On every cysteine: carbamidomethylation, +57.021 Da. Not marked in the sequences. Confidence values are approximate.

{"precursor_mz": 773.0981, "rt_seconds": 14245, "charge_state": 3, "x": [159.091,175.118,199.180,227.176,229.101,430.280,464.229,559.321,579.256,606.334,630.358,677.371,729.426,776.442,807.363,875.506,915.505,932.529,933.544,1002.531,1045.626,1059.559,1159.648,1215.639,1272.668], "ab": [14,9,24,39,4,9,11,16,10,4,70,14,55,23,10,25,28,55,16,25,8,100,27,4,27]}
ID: LGQAHVAVVGIGGVGSWVAEALAR
P(correct): 99%
Formula: C104H169N31O29
Matched intensity: 82%
From protein: tRNA threonylcarbamoyladenosine dehydratase (tcdA, Q88MP3)
Protein positions: 25-48
Protein's organism: Pseudomonas putida
Measured neutral mass: 2316.272 Da
Fragment assignments: 159.091 imm. W | 175.118 y1 | 430.280 y4 | 559.321 y5 | 606.334 b6 | 630.358 y6 | 677.371 b7 | 729.426 y7 | 776.442 b8 | 875.506 b9 | 915.505 y8 | 932.529 b10 | 1002.531 y9 | 1045.626 b11 | 1059.559 y10 | 1159.648 b13 | 1215.639 y12 | 1272.668 y13

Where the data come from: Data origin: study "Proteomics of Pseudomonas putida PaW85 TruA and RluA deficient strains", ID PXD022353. organism=Pseudomonas putida KT2440. Sample details: strain: PaW85 (KT2440 isogenic); material: whole cells; genotype: wild type; medium: M9 glucose + casamino acids; time: mid-log phase. Protease for the digest: trypsin. The instrument used was LTQ Orbitrap XL.